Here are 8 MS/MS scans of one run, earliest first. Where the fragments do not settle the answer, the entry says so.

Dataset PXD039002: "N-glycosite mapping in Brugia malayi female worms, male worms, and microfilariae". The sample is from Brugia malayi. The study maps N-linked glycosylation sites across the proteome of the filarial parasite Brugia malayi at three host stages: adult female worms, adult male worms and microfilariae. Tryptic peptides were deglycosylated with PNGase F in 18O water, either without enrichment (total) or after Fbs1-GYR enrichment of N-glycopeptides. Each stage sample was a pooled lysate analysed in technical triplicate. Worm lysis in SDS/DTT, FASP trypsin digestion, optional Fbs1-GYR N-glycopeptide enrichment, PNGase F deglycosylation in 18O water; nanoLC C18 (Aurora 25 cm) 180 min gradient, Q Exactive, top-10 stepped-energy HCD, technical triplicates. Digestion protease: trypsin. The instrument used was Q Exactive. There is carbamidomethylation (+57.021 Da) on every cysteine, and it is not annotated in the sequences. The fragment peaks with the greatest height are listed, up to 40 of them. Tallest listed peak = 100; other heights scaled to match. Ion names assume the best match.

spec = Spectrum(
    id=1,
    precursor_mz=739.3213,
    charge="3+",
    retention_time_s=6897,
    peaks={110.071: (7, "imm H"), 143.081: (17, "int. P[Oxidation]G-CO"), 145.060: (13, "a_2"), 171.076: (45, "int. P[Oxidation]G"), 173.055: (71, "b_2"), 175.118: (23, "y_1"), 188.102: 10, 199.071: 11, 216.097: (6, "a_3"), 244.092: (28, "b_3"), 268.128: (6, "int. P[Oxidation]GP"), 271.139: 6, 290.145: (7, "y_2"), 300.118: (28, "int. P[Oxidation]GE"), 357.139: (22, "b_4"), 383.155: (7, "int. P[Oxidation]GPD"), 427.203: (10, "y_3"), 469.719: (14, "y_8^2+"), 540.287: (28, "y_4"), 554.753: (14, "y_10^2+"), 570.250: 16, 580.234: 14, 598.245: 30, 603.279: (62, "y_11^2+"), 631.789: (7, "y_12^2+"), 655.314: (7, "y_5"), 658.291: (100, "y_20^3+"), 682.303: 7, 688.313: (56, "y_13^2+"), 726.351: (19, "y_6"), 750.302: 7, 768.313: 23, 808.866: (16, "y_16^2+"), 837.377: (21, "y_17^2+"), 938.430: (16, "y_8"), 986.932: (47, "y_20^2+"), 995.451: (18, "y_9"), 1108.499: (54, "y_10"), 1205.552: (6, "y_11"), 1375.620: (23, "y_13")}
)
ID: DGAP[Oxidation]GEGP[Oxidation]GAP[Oxidation]GPP[Oxidation]GPDADLHDR
Probability correct: 0.70

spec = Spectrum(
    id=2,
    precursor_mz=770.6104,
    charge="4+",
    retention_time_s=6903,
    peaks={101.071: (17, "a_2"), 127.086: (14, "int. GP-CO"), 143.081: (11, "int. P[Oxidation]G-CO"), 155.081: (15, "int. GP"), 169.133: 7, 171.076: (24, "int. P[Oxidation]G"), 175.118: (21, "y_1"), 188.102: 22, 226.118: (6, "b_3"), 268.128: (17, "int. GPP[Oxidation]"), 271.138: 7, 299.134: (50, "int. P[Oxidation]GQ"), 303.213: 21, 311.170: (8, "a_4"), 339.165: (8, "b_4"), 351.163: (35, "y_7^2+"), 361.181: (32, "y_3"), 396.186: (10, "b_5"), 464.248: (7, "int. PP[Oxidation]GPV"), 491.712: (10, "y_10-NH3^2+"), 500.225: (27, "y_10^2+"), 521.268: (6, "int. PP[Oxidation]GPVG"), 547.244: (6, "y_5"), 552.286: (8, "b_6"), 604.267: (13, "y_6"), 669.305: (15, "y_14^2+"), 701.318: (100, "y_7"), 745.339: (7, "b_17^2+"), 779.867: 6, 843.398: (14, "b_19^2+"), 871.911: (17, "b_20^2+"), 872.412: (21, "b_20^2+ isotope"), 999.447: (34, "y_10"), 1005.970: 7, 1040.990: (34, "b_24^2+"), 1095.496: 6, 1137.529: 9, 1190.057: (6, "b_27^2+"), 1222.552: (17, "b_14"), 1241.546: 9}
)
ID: AGPP[Oxidation]GRP[Oxidation]GNSGNAGPP[Oxidation]GPVGPP[Oxidation]GAP[Oxidation]GQPGADGER
Probability correct: 0.35

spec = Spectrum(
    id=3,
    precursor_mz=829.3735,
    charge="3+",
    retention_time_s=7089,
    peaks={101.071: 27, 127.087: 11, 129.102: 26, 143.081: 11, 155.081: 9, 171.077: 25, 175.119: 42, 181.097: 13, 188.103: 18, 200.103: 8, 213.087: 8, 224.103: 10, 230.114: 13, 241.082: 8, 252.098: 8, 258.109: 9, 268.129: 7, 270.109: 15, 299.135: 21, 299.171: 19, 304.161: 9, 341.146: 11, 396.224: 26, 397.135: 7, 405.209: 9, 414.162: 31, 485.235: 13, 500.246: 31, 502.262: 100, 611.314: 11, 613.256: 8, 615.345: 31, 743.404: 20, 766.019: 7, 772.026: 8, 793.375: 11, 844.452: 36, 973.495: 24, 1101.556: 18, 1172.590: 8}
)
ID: no reliable match

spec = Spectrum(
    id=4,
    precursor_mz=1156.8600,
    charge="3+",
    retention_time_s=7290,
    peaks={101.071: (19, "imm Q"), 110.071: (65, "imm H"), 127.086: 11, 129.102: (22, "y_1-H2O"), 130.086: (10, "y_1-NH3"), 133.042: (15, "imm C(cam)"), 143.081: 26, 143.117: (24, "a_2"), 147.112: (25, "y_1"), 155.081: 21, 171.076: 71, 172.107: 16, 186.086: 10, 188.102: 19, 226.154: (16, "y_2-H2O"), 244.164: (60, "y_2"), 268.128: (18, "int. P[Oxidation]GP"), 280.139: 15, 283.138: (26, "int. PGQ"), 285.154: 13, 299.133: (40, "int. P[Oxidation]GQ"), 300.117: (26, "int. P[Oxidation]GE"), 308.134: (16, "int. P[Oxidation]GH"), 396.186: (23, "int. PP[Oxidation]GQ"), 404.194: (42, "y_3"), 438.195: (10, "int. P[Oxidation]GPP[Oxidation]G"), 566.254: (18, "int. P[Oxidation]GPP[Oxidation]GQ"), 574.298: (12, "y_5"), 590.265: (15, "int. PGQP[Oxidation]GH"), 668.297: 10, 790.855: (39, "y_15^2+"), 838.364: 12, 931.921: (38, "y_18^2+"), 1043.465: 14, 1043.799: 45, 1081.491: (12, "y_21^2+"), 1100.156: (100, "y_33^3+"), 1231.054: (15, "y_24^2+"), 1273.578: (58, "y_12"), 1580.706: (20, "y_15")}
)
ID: GLP[Oxidation]GPP[Oxidation]GQQGSP[Oxidation]GEIGEPGQP[Oxidation]GHP[Oxidation]GQSGEQGICPK
Probability correct: 0.35

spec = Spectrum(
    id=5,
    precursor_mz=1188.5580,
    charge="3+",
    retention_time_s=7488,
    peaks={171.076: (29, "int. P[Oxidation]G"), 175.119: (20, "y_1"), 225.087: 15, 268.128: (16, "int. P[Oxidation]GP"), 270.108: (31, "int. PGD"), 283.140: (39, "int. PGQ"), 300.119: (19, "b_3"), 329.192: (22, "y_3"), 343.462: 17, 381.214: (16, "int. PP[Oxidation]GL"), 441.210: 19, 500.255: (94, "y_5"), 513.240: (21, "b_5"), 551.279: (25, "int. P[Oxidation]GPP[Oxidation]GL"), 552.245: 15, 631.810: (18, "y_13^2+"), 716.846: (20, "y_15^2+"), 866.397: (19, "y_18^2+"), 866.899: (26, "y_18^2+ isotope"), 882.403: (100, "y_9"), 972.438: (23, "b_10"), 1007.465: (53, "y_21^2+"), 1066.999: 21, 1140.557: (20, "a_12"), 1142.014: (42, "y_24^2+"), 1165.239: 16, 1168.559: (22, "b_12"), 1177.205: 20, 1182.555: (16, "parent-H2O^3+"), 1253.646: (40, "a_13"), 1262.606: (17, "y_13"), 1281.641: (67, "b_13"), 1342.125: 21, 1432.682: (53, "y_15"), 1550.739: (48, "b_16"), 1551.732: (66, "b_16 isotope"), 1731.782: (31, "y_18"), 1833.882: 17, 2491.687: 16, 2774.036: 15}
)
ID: GEP[Oxidation]GRP[Oxidation]ASSTPVLPGDPGQP[Oxidation]GEP[Oxidation]GPP[Oxidation]GLP[Oxidation]GPDGNPGR
Probability correct: 0.35

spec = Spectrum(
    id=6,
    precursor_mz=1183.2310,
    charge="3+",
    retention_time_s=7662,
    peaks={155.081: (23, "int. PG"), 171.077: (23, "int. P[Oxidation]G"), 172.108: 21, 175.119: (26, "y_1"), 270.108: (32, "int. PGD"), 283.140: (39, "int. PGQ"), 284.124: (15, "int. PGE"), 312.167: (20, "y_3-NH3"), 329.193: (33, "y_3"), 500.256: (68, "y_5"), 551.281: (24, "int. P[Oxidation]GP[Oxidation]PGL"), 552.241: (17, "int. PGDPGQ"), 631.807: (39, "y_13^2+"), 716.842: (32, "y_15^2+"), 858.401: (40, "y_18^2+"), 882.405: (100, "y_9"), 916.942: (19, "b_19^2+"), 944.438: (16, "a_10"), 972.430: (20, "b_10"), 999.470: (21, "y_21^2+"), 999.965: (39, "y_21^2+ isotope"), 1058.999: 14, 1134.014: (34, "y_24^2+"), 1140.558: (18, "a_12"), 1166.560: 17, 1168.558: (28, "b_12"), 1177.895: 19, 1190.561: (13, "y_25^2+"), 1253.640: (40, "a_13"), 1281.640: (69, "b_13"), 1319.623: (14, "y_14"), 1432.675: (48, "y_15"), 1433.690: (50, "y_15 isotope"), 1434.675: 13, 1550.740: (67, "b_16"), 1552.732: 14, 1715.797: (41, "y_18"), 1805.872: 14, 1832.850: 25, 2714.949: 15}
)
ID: GEP[Oxidation]GRP[Oxidation]ASSTPVLPGDPGQPGEP[Oxidation]GP[Oxidation]PGLP[Oxidation]GPDGNPGR
Probability correct: 0.35

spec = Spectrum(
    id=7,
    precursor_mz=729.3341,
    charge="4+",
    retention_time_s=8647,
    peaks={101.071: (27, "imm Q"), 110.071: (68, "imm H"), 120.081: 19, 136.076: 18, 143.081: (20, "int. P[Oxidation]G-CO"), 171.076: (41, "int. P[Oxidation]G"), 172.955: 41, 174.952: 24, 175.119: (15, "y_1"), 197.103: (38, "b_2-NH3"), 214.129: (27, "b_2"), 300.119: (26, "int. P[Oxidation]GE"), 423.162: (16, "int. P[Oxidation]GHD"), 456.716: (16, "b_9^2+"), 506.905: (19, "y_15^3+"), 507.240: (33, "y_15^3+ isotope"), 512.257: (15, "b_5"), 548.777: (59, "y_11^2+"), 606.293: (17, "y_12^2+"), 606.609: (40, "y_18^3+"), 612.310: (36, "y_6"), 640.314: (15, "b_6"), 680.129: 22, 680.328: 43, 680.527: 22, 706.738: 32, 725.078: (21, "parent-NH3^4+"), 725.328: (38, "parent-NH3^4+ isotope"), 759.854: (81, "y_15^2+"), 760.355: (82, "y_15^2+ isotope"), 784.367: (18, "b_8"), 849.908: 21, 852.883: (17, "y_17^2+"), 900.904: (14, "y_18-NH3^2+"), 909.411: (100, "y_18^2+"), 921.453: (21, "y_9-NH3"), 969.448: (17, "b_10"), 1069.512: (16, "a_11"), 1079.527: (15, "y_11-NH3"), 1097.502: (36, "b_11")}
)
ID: GRP[Oxidation]GQQGSQGQP[Oxidation]GEP[Oxidation]GHDGTP[Oxidation]GRP[Oxidation]GPP[Oxidation]GR
Probability correct: 0.35

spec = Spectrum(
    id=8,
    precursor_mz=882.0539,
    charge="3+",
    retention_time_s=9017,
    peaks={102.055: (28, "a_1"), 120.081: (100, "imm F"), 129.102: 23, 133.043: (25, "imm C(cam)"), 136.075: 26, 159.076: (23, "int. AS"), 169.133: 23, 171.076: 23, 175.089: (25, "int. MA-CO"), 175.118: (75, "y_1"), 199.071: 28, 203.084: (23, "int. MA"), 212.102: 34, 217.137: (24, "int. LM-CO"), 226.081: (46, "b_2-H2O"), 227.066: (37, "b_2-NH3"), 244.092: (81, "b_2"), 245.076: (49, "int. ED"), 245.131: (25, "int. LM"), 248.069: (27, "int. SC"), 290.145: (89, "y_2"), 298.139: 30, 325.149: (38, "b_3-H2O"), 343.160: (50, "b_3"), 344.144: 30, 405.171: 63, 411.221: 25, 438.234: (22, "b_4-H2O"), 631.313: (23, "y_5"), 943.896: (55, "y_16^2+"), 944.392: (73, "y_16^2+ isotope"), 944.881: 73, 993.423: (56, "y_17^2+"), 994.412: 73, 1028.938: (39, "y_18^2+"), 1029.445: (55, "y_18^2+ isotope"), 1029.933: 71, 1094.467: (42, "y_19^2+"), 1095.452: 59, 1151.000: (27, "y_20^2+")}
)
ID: ENVLMAVSCDTFDASKEDINNDR as its M+1 isotope
Probability correct: 0.85
Elemental formula: C107H171N31O43S2
Backbone bonds with an ion: 9 of 22